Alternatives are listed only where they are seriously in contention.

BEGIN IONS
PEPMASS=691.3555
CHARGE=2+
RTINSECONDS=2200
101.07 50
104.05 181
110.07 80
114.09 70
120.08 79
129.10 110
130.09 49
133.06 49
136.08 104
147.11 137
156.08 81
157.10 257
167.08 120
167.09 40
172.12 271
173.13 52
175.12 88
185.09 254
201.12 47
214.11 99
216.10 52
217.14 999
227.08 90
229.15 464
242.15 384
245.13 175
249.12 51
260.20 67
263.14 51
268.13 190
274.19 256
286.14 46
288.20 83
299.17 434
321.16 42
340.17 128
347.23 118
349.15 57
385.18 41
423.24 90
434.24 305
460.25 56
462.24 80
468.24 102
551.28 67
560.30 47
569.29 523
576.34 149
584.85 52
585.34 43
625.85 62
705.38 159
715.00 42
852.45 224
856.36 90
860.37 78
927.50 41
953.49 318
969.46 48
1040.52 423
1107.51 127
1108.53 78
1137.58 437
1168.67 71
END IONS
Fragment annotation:
a2: 217.14
y10²⁺: 569.29
y10: 1137.58
y9: 1040.52
y8: 953.49
internal PS-CO: 157.10
internal PS: 185.09
y7: 852.45
internal PST-H2O: 268.13
Imm-M: 104.05
b2: 245.13
y6: 705.38
y5: 576.34
y1: 147.11
internal PS-H2O: 167.08
y3: 347.23
y1-H2O: 129.10
y8-H2O²⁺: 468.24
Imm-F: 120.08
y2: 260.20
internal QS: 216.10
internal SL-CO: 173.13
internal TF: 249.12
Imm-Q: 101.07
y1-NH3: 130.09
internal SL: 201.12
internal PST: 286.14
Peptide matches: {"MLPSTFETQSLK": "high, 99%"}
Modified residues: none
Backbone bonds with an ion: 9 of 11
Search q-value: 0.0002
Protein: Mitochondrial proton/calcium exchanger protein (LETM1, O95202)
Precursor neutral mass: 1380.696 Da

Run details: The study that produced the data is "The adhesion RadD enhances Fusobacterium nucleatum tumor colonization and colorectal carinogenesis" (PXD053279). Species of origin: Homo sapiens. Recorded for this sample: strain: HCT116 (prey membrane proteins); material: streptavidin pull-down eluate; genotype: radD deletion F. nucleatum bait; treatment: bait: biotinylated F. nucleatum membrane proteins. The digesting enzyme was trypsin. Mass spectrometer Q Exactive HF, fragmentation HCD.